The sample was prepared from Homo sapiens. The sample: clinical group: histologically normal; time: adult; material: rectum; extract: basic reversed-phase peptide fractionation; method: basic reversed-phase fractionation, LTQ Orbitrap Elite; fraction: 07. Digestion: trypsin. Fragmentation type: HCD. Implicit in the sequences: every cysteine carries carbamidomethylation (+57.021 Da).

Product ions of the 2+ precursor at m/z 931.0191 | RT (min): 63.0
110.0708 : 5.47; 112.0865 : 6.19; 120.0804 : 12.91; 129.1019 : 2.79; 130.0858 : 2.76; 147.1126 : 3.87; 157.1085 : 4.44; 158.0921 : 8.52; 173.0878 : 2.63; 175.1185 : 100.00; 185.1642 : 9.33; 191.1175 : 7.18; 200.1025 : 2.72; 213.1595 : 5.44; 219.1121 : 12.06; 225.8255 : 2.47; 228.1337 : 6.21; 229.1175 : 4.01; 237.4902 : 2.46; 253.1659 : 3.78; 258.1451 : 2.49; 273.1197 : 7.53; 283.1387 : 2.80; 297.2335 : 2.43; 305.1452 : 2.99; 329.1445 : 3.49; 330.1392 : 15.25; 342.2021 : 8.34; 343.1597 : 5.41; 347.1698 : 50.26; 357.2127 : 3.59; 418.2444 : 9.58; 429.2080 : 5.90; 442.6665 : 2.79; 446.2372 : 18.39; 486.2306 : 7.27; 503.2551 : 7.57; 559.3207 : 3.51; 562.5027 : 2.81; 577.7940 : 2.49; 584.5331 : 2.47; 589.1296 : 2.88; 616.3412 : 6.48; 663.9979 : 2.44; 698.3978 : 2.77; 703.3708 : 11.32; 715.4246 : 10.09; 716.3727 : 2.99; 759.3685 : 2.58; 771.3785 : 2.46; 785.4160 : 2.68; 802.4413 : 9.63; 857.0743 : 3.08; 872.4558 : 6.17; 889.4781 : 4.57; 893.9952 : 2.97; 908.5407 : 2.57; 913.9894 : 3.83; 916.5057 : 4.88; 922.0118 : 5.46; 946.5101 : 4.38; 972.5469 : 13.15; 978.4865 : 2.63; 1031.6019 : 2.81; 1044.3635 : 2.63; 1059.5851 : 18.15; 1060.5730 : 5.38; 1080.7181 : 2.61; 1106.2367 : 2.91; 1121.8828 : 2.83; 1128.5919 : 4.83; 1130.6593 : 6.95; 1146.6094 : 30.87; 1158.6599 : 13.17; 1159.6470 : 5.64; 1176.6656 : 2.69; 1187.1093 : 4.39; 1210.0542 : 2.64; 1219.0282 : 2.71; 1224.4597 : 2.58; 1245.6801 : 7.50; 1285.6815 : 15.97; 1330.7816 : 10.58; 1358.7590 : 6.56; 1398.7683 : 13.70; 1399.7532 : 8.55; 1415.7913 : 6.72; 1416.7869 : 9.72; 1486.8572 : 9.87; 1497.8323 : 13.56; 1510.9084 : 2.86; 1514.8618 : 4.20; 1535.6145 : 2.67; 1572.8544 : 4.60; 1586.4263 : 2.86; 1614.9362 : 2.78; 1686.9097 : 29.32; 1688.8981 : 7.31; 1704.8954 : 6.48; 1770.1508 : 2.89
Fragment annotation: 112.0865 immonium R-NH3; 120.0804 immonium F; 157.1085 y1-H2O; 158.0921 y1-NH3; 175.1185 y1; 185.1642 internal VI-CO; 191.1175 a2; 200.1025 internal AQ; 213.1595 internal VI; 219.1121 b2; 228.1337 internal QV; 258.1451 internal SGI; 273.1197 y2-NH3; 329.1445 internal GVGD; 330.1392 b3-NH3; 347.1698 b3; 357.2127 internal SGIV; 418.2444 a4; 429.2080 b4-NH3; 446.2372 b4; 486.2306 y5-NH3; 503.2551 y5; 559.3207 b5; 616.3412 y6; 698.3978 b6-NH3; 703.3708 y7; 715.4246 b6; 785.4160 b7-NH3; 872.4558 b8-NH3; 889.4781 b8; 922.0118 precursor-H2O++; 946.5101 b9; 972.5469 y10; 1031.6019 a10; 1059.5851 b10; 1128.5919 y12-H2O; 1130.6593 a11; 1146.6094 y12; 1158.6599 b11; 1245.6801 b12; 1285.6815 y13-NH3; 1330.7816 a13; 1358.7590 b13; 1398.7683 b14-NH3; 1415.7913 b14; 1416.7869 b14 13C; 1497.8323 b15-NH3; 1514.8618 b15; 1686.9097 b17
Proposed sequence: FAQVIRSSGIVSLGVGDR
Confidence: 0.99
Modifications: none; Formula: C81H137N25O25; Matched intensity: 75%; Species: Homo sapiens